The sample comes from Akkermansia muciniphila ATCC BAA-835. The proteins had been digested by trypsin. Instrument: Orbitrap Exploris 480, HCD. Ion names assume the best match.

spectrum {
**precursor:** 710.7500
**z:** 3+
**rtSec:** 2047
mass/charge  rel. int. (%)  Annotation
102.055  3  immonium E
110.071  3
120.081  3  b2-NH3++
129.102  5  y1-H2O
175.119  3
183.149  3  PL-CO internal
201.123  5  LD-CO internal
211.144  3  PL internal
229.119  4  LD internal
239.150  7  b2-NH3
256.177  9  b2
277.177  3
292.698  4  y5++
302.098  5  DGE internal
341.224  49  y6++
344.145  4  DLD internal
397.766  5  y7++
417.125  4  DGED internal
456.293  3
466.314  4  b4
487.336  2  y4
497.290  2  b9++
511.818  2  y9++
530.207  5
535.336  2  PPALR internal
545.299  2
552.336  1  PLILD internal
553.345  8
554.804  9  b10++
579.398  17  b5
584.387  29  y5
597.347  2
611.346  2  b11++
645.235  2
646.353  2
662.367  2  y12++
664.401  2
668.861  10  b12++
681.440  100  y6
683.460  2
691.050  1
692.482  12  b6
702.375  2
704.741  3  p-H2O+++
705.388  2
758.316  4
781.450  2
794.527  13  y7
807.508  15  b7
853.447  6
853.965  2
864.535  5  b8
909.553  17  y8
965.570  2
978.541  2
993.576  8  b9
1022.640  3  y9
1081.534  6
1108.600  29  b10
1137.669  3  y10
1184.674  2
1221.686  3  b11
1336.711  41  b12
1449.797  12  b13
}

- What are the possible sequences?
  1. VRPLILDGEDLDLPPALRK (high)

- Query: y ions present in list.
  y4, y5, y6, y7, y8, y9, y10 and y12.

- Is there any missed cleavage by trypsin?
  Missed cleavages: 1; C-terminal to R18.

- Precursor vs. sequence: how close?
  The expected m/z is 710.7476, making the error +3.4 ppm.

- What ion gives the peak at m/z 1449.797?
  Peak at m/z 1449.797, assigned b13: the first 13 residues (VRPLILDGEDLDL), charge 1+.